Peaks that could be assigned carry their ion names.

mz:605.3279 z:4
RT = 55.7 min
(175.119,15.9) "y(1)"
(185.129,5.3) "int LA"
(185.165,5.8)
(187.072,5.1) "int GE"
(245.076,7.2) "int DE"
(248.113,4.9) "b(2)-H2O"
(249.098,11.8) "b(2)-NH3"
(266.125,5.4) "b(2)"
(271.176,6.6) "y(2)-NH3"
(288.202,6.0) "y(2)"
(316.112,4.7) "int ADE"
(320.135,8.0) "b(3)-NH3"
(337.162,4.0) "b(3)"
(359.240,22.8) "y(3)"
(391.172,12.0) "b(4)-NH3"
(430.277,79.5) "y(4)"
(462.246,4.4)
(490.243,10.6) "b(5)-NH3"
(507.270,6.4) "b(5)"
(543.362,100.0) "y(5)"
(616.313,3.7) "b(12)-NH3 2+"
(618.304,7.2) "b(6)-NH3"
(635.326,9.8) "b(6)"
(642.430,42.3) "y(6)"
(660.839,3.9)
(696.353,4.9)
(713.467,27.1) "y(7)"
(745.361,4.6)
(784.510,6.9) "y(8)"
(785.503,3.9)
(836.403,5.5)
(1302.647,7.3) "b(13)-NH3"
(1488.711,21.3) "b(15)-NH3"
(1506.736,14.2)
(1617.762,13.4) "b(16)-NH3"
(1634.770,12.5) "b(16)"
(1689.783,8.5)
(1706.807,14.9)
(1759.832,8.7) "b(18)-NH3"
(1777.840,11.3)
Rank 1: QHAAVQKELGEGAADEAAVLAALR
Confidence in the match: 0.90
Mods: none | Molecular formula: C103H172N32O35 | Intensity explained: 85% | Bonds covered: 12 of 23 | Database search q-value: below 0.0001 | From protein: phosphoserine transaminase (SMACR_04494, A0A8S9A163) | Position in protein: 99-122 | Organism: Sordaria macrospora | Neutral mass: 2417.282 Da | Order not shown by the fragments: Q1-H2, A4-V5, K7-E16

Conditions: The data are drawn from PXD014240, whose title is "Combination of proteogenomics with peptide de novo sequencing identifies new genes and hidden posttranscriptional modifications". Organism of origin: Sordaria macrospora. Experimental condition: strain: R19027 (wild type); genotype: wild type; genome: PRJNA391581; material: mycelium; time: 7 days; medium: BMM liquid medium; method: trypsin digestion, pH 8. enzyme=trypsin.